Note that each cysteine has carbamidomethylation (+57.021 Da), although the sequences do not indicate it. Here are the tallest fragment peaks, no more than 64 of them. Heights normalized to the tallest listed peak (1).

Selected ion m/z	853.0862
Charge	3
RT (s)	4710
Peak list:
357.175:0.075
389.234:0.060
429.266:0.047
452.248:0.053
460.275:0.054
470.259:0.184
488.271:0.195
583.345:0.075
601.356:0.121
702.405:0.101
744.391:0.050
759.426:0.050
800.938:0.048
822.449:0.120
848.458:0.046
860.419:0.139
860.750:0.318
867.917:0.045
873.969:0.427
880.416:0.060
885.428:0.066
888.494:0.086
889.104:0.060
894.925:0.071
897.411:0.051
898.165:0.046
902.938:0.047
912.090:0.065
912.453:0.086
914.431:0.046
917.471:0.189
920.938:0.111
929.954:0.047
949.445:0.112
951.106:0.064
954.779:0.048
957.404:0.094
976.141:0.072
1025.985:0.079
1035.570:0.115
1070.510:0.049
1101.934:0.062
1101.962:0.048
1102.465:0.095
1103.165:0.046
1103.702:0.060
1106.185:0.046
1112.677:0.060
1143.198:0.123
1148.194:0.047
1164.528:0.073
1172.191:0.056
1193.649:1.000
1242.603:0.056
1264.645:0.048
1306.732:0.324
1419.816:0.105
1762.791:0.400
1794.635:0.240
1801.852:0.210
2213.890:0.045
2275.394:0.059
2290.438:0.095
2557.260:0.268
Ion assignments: 2557.260 = precursor, 957.404 = y8, 357.175 = y6²⁺
Candidate: TGGVSFESPAILASGILDENGYTMK (low, 60%)
Measured neutral mass: 2556.237 Da

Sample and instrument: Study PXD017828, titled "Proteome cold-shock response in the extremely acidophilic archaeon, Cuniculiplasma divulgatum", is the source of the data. Species: Cuniculiplasma divulgatum. Enzymatic digestion was performed using trypsin.